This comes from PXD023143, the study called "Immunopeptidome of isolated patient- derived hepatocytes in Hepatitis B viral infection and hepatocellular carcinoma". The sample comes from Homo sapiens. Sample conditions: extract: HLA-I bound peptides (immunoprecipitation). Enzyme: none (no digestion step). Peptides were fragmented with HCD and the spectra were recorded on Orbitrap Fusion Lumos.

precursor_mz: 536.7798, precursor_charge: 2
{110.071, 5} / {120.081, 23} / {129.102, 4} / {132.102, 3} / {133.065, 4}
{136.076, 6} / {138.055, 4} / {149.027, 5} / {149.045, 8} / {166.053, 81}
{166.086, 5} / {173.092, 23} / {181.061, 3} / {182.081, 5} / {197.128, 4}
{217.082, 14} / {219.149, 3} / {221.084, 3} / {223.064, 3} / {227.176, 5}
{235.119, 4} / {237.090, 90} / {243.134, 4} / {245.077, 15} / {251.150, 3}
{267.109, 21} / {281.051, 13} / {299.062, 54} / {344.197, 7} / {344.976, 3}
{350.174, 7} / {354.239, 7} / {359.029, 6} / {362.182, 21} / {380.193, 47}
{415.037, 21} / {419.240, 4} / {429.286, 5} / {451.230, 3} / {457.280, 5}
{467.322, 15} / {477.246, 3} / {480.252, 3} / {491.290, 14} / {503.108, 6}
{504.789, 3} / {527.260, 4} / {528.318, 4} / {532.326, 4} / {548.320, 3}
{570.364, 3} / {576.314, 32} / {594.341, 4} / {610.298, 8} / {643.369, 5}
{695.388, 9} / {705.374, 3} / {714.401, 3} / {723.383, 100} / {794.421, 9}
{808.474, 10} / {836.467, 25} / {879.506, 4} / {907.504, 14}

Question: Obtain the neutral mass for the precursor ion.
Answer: Multiplying (m/z − 1.00728) by 2 gives a neutral mass of 1071.545 Da.

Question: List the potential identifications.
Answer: HEIPVFIAM[+15.9949]
P(correct): 99%

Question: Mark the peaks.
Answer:
110.071 → immonium H
120.081 → immonium F
166.053 → y1
173.092 → y2-CH4SO
197.128 → internal-PV
237.090 → y2
243.134 → internal-EI
267.109 → b2
344.197 → internal-PVF
350.174 → y3
362.182 → b3-H2O
380.193 → b3
457.280 → internal-IPVF
477.246 → b4
528.318 → internal-PVFIA
548.320 → a5
576.314 → b5
695.388 → a6
705.374 → b6-H2O
723.383 → b6
808.474 → a7
836.467 → b7
879.506 → a8
907.504 → b8

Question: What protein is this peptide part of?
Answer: H(+)/Cl(-) exchange transporter 7 (CLCN7, P51798), residues 373 to 381.

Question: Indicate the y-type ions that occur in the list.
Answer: y1, y2 and y3.